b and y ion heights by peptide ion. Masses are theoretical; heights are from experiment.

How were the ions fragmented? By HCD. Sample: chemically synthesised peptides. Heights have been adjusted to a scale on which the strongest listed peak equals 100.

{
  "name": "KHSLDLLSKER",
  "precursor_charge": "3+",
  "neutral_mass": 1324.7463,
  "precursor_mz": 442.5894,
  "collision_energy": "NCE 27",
  "mass_to_charge": [175.119, 216.632, 260.148, 266.161, 291.156, 304.162, 316.690, 347.698, 353.193, 373.232, 404.240, 430.745, 432.257, 466.277, 487.287, 519.289, 530.803, 576.325, 581.304, 599.333, 632.373, 694.388, 745.457, 807.472, 860.484, 973.568, 1060.600],
  "i": [10, 2, 16, 8, 5, 9, 12, 11, 1, 35, 5, 6, 16, 2, 5, 96, 51, 1, 18, 100, 23, 21, 5, 2, 8, 5, 5],
  "ann": ["y1", "y3^2", "y4^2", "b2", "b5^2", "y2", "y5^2", "b6^2", "b3", "y6^2", "b7^2", "y7^2", "y3", "b4", "y8^2", "y4", "y9^2", "b10^2", "b5", "y10^2", "y5", "b6", "y6", "b7", "y7", "y8", "y9"]
}

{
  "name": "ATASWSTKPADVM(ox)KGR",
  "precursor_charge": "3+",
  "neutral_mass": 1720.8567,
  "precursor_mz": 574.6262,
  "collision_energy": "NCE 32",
  "mass_to_charge": [173.092, 175.119, 232.140, 244.129, 254.139, 303.673, 331.161, 360.235, 445.232, 507.271, 509.279, 559.803, 603.319, 606.339, 696.359, 721.366, 739.875, 775.393, 792.403, 825.917, 833.415, 889.456, 1017.551, 1116.532, 1118.599, 1205.631],
  "i": [59, 6, 7, 3, 3, 15, 12, 9, 33, 10, 25, 16, 79, 17, 59, 8, 68, 85, 7, 12, 2, 100, 6, 2, 4, 3],
  "ann": ["b2", "y1", "y2", "b3", "y4^2", "y5^2", "b4", "y3", "y8^2", "y4", "y9^2", "y10^2", "y11^2", "y5", "y12^2", "y6", "y13^2", "y14^2", "y7", "y15^2", "b8", "y8", "y9", "b11", "y10", "y11"]
}

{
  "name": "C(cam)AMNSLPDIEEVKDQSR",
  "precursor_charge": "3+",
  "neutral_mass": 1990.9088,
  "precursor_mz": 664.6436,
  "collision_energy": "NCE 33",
  "mass_to_charge": [175.119, 232.075, 262.151, 317.169, 363.116, 366.704, 390.210, 431.225, 477.158, 495.746, 505.237, 552.288, 564.190, 609.802, 633.331, 658.328, 677.275, 714.870, 732.400, 758.386, 815.408, 861.442, 880.928, 916.446, 990.485, 1103.569, 1218.596, 1315.649],
  "i": [4, 62, 3, 2, 24, 3, 17, 1, 3, 3, 14, 15, 2, 6, 18, 100, 2, 17, 11, 11, 10, 12, 9, 2, 15, 7, 4, 35],
  "ann": ["y1", "b2", "y2", "y5^2", "b3", "y6^2", "y3", "y7^2", "b4", "y8^2", "y4", "y9^2", "b5", "y10^2", "y5", "y11^2", "b6", "y12^2", "y6", "y13^2", "y14^2", "y7", "y15^2", "y16^2", "y8", "y9", "y10", "y11"]
}

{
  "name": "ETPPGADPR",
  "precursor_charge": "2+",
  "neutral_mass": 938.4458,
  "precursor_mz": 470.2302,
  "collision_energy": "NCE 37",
  "mass_to_charge": [175.119, 231.098, 272.172, 306.659, 355.185, 515.257, 612.310, 709.363],
  "i": [8, 1, 100, 5, 3, 3, 14, 5],
  "ann": ["y1", "b2", "y2", "y6^2", "y7^2", "y5", "y6", "y7"]
}

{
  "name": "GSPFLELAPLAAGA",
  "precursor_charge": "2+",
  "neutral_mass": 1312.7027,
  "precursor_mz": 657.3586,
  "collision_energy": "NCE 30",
  "mass_to_charge": [145.061, 147.076, 218.114, 242.114, 289.151, 389.182, 499.287, 502.266, 570.325, 631.309, 683.409, 744.393, 812.451, 815.430, 912.483, 1025.567, 1096.604],
  "i": [3, 70, 32, 4, 15, 11, 100, 17, 54, 33, 7, 13, 7, 32, 10, 12, 9],
  "ann": ["b2", "y2", "y3", "b3", "y4", "b4", "y6", "b5", "y7", "b6", "y8", "b7", "y9", "b8", "b9", "b10", "b11"]
}

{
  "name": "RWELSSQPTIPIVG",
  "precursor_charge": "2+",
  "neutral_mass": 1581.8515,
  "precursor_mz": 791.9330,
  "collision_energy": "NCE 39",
  "mass_to_charge": [175.108, 288.192, 385.245, 472.230, 585.314, 672.346, 759.378, 887.437, 1085.537, 1198.621],
  "i": [34, 9, 69, 26, 26, 31, 38, 100, 59, 34],
  "ann": ["y2", "y3", "y4", "b3", "b4", "b5", "b6", "b7", "b9", "b10"]
}

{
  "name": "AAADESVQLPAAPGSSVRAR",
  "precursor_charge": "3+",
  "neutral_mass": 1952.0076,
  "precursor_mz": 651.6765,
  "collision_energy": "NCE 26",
  "mass_to_charge": [143.081, 214.119, 329.146, 415.236, 450.754, 458.188, 486.273, 534.799, 545.220, 591.341, 644.289, 655.370, 704.905, 748.421, 772.347, 812.942, 829.464, 870.455, 885.431, 905.974, 941.492, 1068.591],
  "i": [19, 7, 9, 9, 2, 8, 1, 97, 5, 40, 5, 100, 44, 72, 3, 33, 2, 46, 6, 40, 2, 1],
  "ann": ["b2", "b3", "b4", "y8^2", "y9^2", "b5", "y10^2", "y11^2", "b6", "y12^2", "b7", "y13^2", "y14^2", "y15^2", "b8", "y16^2", "y8", "y17^2", "b9", "y18^2", "y19^2", "y11"]
}